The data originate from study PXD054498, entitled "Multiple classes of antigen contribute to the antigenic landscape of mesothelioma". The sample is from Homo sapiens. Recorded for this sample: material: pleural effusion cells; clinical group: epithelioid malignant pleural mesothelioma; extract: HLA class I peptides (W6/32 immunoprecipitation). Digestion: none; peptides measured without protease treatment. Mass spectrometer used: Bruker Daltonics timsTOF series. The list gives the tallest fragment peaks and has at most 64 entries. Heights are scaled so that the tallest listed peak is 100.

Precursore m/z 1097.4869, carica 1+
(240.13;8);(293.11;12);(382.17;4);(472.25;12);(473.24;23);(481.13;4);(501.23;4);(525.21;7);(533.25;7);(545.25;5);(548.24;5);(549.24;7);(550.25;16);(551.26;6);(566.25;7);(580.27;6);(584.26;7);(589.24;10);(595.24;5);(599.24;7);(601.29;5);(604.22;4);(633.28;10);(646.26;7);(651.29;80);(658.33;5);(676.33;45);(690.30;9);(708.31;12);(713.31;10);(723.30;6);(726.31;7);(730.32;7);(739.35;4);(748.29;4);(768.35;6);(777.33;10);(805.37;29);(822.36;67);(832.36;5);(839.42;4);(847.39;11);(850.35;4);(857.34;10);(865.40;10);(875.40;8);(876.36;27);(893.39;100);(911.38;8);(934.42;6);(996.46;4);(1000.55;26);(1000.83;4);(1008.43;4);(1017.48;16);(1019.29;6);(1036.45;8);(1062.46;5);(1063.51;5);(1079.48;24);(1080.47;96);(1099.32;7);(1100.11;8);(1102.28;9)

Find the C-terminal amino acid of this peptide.
W, that is, tryptophan.

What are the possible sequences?
1) YEEKTGNAW, near certain

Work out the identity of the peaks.
548.24 (y5+) | 676.33 (y6+) | 805.37 (y7+) | 934.42 (y8+) | 293.11 (b2+) | 550.25 (b4+) | 651.29 (b5+) | 708.31 (b6+) | 822.36 (b7+) | 893.39 (b8+) | 658.33 (y6-H2O+) | 633.28 (b5-H2O+) | 690.30 (b6-H2O+) | 876.36 (b8-NH3+) | 865.40 (a8+) | 1079.48 (precursor-H2O+) | 1080.47 (precursor-NH3+) | 551.26 (b4+ M+1)

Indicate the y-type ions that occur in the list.
y5, y6, y7 and y8.

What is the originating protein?
Poly [ADP-ribose] polymerase 1 (PARP1, P09874), residues 618 to 626.

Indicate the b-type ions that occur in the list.
b2, b4, b5, b6, b7 and b8.

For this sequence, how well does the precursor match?
The error is -2.7 ppm relative to the theoretical m/z of 1097.4898.